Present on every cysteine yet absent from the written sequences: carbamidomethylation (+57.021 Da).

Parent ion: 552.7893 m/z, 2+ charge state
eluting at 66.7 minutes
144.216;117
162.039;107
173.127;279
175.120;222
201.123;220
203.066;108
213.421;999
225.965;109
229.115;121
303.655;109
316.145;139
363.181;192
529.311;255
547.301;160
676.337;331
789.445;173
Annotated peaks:
| m/z | ion |
|---|---|
| 175.12 | y1 +R |
| 363.18 | y3 +GM |
| 547.30 | y5 +AI |
| 676.34 | y6 +E |
| 203.07 | b2 +SD |
| 316.15 | b3 +L |
Likeliest peptide: SDLLEAIGMR
Confidence: 0.99
Modified residues: none; Explained intensity: 32%; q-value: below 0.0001; Measured neutral mass: 1103.564 Da

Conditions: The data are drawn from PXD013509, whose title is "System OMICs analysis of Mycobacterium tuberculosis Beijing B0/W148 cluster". Material from Mycobacterium tuberculosis was analysed. Cells grown statically in Middlebrook 7H9 with OADC, bead-beating lysis, SDS/DTT, 1D SDS-PAGE, in-gel trypsin digestion (fractionated or total load), C18 cleanup; nano-LC C18 with Q Exactive HF, data-dependent top-25 HCD. Conditions of this sample: material: cells; medium: Middlebrook 7H9 with OADC; extract: whole-cell lysate, in-gel trypsin digest. Enzyme used for proteolysis: trypsin.